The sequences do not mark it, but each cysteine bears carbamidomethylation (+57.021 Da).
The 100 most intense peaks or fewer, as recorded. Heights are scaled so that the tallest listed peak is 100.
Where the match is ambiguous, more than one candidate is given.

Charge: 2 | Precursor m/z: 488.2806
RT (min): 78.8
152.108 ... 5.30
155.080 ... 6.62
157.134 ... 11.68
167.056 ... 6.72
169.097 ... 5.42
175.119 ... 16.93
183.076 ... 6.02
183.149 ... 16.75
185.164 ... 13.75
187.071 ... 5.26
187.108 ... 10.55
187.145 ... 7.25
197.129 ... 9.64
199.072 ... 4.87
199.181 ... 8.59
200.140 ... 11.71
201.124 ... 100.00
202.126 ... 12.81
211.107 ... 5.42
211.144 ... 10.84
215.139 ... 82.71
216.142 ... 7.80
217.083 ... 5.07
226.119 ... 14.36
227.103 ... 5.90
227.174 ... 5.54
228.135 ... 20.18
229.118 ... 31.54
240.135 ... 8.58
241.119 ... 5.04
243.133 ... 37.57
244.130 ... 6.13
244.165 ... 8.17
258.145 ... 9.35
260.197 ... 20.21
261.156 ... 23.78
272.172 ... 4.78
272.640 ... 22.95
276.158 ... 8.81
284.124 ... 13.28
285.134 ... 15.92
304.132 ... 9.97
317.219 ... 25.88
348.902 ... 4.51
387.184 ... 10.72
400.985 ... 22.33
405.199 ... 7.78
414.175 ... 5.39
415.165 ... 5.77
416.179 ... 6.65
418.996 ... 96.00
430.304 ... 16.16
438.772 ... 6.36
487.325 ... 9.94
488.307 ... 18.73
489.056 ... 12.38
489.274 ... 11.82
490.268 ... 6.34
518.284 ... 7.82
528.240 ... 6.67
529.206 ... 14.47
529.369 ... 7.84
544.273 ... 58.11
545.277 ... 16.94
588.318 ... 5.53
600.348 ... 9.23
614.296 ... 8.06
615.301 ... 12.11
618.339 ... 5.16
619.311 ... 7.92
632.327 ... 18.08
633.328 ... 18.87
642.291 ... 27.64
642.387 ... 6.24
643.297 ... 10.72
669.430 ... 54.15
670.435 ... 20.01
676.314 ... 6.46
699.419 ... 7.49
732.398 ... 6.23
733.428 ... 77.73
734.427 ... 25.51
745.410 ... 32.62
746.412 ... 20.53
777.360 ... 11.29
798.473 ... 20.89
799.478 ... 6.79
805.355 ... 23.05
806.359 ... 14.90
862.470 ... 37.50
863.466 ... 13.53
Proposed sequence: LEGM(ox)VIGIK [99%]
Modifications: oxidation on M4; Error: -0.4 ppm; Explained intensity: 30%; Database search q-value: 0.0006; Order not shown by the fragments: G3-M4, I8-K9
Fragment annotation:
* 215.139 = a2
* 733.428 = y7
* 669.430 = y7-64
* 243.133 = b2
* 862.470 = y8
* 317.219 = y3
* 734.427 = y7 13C
* 798.473 = y8-64
* 260.197 = y2
* 670.435 = y7-64 13C
* 430.304 = y4
* 863.466 = y8 13C
* 304.132 = internal GM(ox)V
* 529.369 = y5
* 216.142 = a2 13C
* 799.478 = y8-64 13C
Probable second peptide in the scan: FHEDLYIPADNK/3 at m/z 487.90, with y2 261.156, b2 285.134, b3 414.175, b4 529.206, y5 544.273, b5 642.291, b6 805.355

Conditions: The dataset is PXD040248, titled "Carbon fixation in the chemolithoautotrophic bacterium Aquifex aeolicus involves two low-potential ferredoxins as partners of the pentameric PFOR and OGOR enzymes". Organism: Aquifex aeolicus. The sample: strain: VF5; material: cells; medium: SME mineral medium with thiosulfate under H2/CO2; time: late exponential phase; extract: total protein extract (5% SDS), S-Trap digestion. Enzymatic digestion was performed using trypsin. Mass spectrometer: Q Exactive. Fragmentation method: HCD.